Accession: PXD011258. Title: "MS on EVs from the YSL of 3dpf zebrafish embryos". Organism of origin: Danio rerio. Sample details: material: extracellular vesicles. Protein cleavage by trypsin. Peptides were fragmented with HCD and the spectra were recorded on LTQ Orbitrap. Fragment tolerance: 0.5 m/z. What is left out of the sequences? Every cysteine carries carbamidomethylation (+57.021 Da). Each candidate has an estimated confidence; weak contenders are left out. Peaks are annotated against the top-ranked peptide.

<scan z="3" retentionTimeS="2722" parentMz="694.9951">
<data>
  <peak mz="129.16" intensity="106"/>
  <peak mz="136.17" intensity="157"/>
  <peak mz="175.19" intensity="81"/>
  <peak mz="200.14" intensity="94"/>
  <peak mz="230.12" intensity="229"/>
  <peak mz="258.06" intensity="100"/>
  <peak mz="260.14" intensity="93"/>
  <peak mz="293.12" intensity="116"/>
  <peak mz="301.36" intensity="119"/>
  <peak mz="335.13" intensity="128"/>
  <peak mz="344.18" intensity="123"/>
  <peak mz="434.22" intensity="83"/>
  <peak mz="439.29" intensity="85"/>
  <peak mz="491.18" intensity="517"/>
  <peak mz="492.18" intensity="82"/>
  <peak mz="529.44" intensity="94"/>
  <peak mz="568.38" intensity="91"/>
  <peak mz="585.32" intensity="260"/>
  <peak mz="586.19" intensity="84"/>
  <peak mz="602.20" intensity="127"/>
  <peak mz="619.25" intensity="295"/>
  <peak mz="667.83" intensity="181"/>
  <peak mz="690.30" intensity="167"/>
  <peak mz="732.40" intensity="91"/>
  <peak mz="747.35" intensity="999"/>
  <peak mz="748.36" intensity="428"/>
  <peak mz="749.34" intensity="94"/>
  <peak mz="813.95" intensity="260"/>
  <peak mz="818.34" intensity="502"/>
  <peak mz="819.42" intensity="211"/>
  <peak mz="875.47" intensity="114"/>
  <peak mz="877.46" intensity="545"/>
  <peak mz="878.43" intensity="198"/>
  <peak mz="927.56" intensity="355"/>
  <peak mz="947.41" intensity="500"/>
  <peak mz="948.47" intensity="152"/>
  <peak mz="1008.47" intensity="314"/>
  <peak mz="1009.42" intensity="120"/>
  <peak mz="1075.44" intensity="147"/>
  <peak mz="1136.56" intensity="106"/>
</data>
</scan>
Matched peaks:
y(1): 175.19
y(2): 335.13
y(3): 434.22
y(4): 491.18
y(5): 619.25
y(6): 690.30
y(7): 747.35
y(8): 818.34
y(9): 947.41
y(10): 1075.44
y(16)^2: 927.56
b(2): 230.12
b(5): 585.32
b(5)^2: 293.12
b(7): 877.46
b(7)^2: 439.29
b(8): 1008.47
b(9): 1136.56
y(5)-NH3: 602.20
y(10)-H2O^2: 529.44
immonium Y: 136.17
y(4)+i: 492.18
b(5)+i: 586.19
y(8)+i: 819.42
b(7)+i: 878.43
y(9)+i: 948.47
b(8)+i: 1009.42
Possible identities:
* KTQNIYEMQEAGAQGVCR, 0.99
Modifications: only the fixed ones; Theoretical neutral mass: 2081.9623 Da; Precursor error: +0.6 ppm; Matched intensity: 78%; Bonds covered: 13 of 17; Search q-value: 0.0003; Order taken from the database: K1-T2, Q3-I5, Y6-E7